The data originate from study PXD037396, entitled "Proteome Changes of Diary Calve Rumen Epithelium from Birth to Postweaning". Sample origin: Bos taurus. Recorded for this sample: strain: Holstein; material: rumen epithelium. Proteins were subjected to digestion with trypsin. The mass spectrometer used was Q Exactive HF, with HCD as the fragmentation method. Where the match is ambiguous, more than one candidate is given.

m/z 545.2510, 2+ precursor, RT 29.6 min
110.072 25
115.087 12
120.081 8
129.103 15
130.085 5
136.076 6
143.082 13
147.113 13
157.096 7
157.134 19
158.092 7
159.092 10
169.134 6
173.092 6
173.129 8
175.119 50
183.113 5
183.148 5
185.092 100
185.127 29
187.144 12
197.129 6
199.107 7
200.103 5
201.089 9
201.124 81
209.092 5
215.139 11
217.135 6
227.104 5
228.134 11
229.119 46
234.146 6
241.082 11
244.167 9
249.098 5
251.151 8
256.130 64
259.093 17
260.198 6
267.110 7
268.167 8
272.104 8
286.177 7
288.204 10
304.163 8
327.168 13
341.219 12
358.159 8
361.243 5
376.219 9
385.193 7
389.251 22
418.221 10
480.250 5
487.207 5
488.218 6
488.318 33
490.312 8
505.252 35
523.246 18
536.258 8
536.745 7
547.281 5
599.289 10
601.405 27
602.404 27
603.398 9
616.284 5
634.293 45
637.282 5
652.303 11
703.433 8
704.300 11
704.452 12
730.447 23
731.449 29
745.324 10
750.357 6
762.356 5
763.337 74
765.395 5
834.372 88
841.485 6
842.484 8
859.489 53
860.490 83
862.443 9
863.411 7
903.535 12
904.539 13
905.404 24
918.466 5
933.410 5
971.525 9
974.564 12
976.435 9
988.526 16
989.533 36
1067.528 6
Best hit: [Acetyl]-AAAAEESGWR
Estimated confidence: 99%
Mods: acetylation on the N-terminus; Monoisotopic mass: 1088.4887 Da; Mass error: -1.1 ppm; Bond coverage: 8 of 9; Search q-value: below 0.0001; Protein's organism: Bos taurus; Stretches of unproven order: G8-W9
Fragment assignments:
157.096  a2
158.092  y1-NH3
159.092  imm(W)
175.119  y1
185.092  b2
228.134  a3
256.130  b3
327.168  b4
418.221  y3
488.218  y4-NH3
505.252  y4
536.745  p-NH3²⁺
616.284  y5-H2O
634.293  y5
745.324  y6-H2O
763.337  y6
834.372  y7
905.404  y8
976.435  y9
Another precursor seems to contribute: VEEEIVTLR/2 at m/z 544.31, with b2 229.119, y2 288.204, b3 358.159, y3 389.251, b4 487.207, y4 488.318, y5 601.405, y6 730.447, y7 859.489, y8 988.526